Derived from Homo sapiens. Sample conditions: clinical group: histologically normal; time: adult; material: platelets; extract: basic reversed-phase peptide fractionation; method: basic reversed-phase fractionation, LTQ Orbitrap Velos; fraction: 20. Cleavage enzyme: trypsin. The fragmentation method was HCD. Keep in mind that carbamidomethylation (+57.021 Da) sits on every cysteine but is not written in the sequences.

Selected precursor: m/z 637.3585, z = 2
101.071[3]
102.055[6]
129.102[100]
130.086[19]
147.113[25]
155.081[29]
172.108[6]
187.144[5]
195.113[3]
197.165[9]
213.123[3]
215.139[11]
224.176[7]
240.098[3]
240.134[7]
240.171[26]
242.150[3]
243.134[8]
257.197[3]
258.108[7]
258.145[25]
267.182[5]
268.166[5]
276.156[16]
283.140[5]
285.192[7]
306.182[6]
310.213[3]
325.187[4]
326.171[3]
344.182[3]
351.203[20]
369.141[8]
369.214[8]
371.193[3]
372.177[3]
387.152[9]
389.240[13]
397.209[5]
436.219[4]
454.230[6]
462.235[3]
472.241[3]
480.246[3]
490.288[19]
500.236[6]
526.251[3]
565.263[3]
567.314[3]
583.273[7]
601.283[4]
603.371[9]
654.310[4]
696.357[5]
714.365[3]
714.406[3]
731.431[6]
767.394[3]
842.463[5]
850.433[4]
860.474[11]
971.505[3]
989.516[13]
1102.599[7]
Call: [+43.0058]-KIEEQLTLEK, near certain, 99%
Modifications: carbamylation on the N-terminus | Calculated mass: 1272.6925 Da | Explained intensity: 63% | Protein: Leukocyte elastase inhibitor (SERPINB1, P30740) | Position in protein: 245-254 | Precursor neutral mass: 1272.702 Da | Order taken from the database: none
Ion assignments:
- 129.102: y1-H2O+
- 147.113: y1+
- 258.145: y2-H2O+
- 490.288: y4+
- 130.086: y1-NH3+
- 276.156: y2+
- 389.240: y3+
- 989.516: y8+
- 860.474: y7+
- 387.152: internal-EEQ
- 603.371: y5+
- 369.141: internal-EEQ-H2O
- 285.192: b2+
- 1102.599: y9+
- 102.055: imm. E
- 731.431: y6+
- 500.236: internal-IEEQ
- 172.108: b1+
- 268.166: b2-NH3+
- 267.182: b2-H2O+
- 842.463: y7-H2O+
- 397.209: b3-NH3+
- 654.310: b5-NH3+
- 326.171: internal-TLE-H2O
- 371.193: internal-EQL
- 101.071: imm. Q
- 472.241: internal-EQLT
- 344.182: internal-TLE
- 714.406: y6-NH3+
- 971.505: y8-H2O+
- 372.177: internal-IEE
- 257.197: a2+
- 767.394: b6-NH3+
- 526.251: b4-NH3+